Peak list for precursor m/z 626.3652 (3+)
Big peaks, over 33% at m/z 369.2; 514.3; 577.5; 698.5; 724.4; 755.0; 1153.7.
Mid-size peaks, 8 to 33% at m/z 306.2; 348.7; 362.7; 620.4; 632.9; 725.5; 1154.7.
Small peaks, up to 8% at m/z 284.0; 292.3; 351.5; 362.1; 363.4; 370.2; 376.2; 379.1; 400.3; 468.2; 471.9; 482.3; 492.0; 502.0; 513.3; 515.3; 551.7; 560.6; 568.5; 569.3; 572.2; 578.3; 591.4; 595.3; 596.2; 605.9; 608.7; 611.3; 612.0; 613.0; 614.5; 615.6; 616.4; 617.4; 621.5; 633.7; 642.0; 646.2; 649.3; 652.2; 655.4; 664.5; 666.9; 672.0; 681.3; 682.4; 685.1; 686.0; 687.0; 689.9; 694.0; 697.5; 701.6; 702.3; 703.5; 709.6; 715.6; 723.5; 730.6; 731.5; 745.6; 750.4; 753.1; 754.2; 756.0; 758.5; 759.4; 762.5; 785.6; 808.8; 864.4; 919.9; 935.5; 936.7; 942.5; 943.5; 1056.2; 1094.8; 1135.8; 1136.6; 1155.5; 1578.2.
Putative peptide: [+229.1629]-GLNPLPNPSYLLPPR
Match confidence: 99%
Mods: a TMT 6/10/11-plex tag on the N-terminus
Molecular formula: C85[13C]4H142N21[15N]O22
Calculated monoisotopic mass: 1876.0774 Da
Mass error: -1.9 ppm
Cleavages seen: 7 of 14
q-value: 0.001
From protein: Alpha-internexin (INA, Q16352)
Location: 416-430
Organism: Homo sapiens
Measured neutral mass: 1876.074 Da
Assigned peaks: 306.2 is b4^2, 362.7 is b5^2, 369.2 is y3, 370.2 is y3 isotope, 471.9 is y8^2, 482.3 is y4, 514.3 is b3, 515.3 is b3 isotope, 577.5 is y10^2, 595.3 is y5, 596.2 is y5 isotope, 620.4 is p-H2O^3, 632.9 is b10-H2O^2, 642.0 is b10^2, 698.5 is b11^2, 724.4 is b5, 725.5 is b5 isotope, 755.0 is b12^2, 935.5 is b7, 936.7 is b7 isotope, 942.5 is y8, 943.5 is y8 isotope, 1153.7 is y10, 1154.7 is y10 isotope

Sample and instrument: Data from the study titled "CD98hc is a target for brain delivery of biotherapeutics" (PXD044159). Species sampled: Homo sapiens. Protease: trypsin. The mass spectrometer used was Orbitrap Fusion, with CID as the fragmentation method. Fragments were measured at unit resolution, so match them within 0.5 m/z.